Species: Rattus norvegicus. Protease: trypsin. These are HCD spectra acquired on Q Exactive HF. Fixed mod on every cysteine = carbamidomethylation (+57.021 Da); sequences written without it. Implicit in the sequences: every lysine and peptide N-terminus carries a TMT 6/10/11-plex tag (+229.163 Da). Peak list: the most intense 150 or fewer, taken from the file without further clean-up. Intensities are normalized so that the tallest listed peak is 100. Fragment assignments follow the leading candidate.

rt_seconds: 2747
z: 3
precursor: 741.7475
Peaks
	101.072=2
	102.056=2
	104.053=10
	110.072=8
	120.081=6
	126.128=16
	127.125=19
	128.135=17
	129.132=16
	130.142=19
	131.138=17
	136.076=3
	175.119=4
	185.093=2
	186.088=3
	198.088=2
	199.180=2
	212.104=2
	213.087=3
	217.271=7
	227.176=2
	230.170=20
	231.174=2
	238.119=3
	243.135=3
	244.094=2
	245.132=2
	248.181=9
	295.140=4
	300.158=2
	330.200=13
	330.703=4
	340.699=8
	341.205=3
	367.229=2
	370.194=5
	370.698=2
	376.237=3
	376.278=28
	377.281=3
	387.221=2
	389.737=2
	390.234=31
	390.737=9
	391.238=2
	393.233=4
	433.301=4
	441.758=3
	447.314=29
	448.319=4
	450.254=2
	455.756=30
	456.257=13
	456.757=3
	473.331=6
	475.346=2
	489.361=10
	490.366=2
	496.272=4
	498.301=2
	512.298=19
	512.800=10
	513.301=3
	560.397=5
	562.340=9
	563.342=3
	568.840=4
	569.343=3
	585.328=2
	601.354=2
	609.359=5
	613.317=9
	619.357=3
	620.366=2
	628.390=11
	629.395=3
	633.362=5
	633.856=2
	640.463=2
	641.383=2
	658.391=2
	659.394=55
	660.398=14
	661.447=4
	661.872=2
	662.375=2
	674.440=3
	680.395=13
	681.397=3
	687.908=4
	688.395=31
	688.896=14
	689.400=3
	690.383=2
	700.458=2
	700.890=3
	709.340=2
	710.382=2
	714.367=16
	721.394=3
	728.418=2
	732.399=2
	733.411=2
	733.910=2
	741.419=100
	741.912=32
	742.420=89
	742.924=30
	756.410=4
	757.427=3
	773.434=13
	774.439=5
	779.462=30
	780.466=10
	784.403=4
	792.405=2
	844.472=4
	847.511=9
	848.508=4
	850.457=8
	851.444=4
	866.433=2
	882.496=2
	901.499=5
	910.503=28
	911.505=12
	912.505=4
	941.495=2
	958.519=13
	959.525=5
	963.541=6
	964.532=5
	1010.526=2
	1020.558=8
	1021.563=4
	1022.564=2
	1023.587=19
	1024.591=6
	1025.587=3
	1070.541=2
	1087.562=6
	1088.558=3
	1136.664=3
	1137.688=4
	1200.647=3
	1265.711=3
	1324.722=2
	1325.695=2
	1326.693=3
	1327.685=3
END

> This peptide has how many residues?
It has 17 residues.

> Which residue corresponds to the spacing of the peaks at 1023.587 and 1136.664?
Gap 113.077: leucine or isoleucine (L/I), residue mass 113.084.

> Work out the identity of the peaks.
m/z 376.278: y1 +K
m/z 447.314: y2 +A
m/z 562.340: y3 +D
m/z 659.394: y4 +P
m/z 330.200: y4²⁺
m/z 773.434: y5 +N
m/z 387.221: y5²⁺
m/z 844.472: y6 +A
m/z 901.499: y7 +G
m/z 958.519: y8 +G
m/z 1087.562: y9 +E
m/z 1200.647: y10 +L
m/z 367.229: b1 +H
m/z 496.272: b2 +E
m/z 609.359: b3 +I
m/z 680.395: b4 +A
m/z 340.699: b4²⁺
m/z 779.462: b5 +V
m/z 390.234: b5²⁺
m/z 910.503: b6 +M
m/z 455.756: b6²⁺
m/z 1023.587: b7 +L
m/z 512.298: b7²⁺
m/z 1136.664: b8 +L
m/z 568.840: b8²⁺
m/z 1265.711: b9 +E
m/z 633.362: b9²⁺
m/z 661.872: b10²⁺ +G
m/z 690.383: b11²⁺ +G
m/z 641.383: y4-H2O
m/z 756.410: y5-NH3
m/z 941.495: y8-NH3
m/z 1070.541: y9-NH3
m/z 714.367: y12-NH3²⁺
m/z 662.375: b4-H2O
m/z 185.093: internal PD-CO
m/z 186.088: internal AN
m/z 199.180: internal LL-CO
m/z 212.104: internal NP
m/z 213.087: internal PD
m/z 227.176: internal LL
m/z 243.135: internal EI
m/z 244.094: internal EGG
m/z 245.132: internal ML
m/z 300.158: internal LEG
m/z 102.056: Imm-E
m/z 104.053: Imm-M
m/z 110.072: Imm-H
m/z 230.170: intact tag
m/z 126.128: tag reporter
m/z 127.125: tag reporter
m/z 128.135: tag reporter
m/z 129.132: tag reporter
m/z 130.142: tag reporter
m/z 131.138: tag reporter
m/z 231.174: intact tag M+1
m/z 330.703: y4²⁺ M+1
m/z 341.205: b4²⁺ M+1
m/z 377.281: y1 M+1
m/z 390.737: b5²⁺ M+1
m/z 391.238: b5²⁺ M+2
m/z 448.319: y2 M+1
m/z 456.257: b6²⁺ M+1
m/z 456.757: b6²⁺ M+2
m/z 512.800: b7²⁺ M+1
m/z 513.301: b7²⁺ M+2
m/z 563.342: y3 M+1
m/z 569.343: b8²⁺ M+1
m/z 660.398: y4 M+1
m/z 681.397: b4 M+1
m/z 774.439: y5 M+1
m/z 780.466: b5 M+1
m/z 911.505: b6 M+1
m/z 912.505: b6 M+2
m/z 959.525: y8 M+1
m/z 1024.591: b7 M+1
m/z 1025.587: b7 M+2
m/z 1088.558: y9 M+1

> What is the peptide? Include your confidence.
HEIAVMLLEGGANPDAK
Estimated probability: 99%

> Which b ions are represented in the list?
b1, b2, b3, b4, b5, b6, b7, b8, b9, b10 and b11.